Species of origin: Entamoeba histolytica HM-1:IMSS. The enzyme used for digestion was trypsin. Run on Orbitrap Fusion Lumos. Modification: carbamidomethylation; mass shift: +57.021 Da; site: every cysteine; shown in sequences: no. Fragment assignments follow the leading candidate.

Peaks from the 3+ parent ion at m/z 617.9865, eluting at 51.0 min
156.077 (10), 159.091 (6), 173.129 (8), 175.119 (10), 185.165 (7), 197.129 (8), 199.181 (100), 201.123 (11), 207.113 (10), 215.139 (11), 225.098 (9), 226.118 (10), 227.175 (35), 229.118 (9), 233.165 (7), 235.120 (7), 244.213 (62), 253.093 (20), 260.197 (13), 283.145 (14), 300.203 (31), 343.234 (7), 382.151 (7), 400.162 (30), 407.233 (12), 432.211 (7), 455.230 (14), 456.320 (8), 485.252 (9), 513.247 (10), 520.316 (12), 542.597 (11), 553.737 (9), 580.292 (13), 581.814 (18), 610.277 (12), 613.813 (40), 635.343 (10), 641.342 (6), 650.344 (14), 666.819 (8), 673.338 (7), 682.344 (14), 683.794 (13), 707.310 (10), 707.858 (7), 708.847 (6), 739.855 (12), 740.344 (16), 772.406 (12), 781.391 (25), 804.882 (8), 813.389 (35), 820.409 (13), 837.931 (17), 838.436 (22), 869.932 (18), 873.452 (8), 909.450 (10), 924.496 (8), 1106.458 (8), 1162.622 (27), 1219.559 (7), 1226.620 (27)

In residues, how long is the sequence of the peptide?
Residues: 15.

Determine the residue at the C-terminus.
Lysine [K].

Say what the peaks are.
199.181 a2, 613.813 y10^2, 227.175 b2, 813.389 y13^2, 400.162 int(FDH), 1162.622 y10-64, 1226.620 y10, 781.391 y13-64^2, 838.436 y14-64^2 iso1, 581.814 y10-64^2, 869.932 y14^2, 837.931 y14-64^2, 650.344 y11-64^2, 682.344 y11^2, 260.197 y2, 580.292 y14^3, 520.316 y4, 772.406 y6, 739.855 y12^2, 407.233 y3, 542.597 y13^3, 635.343 y5, 707.310 int(PQQTHD), 513.247 int(LFDH), 804.882 y13-17^2, 456.320 y4-64, 666.819 b11^2, 873.452 y7, 343.234 y3-64, 673.338 y11-18^2, 707.858 y12-64^2

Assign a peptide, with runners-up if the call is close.
1. ILFDHPQQTHDIM[Oxidation]LK (confidence 99%)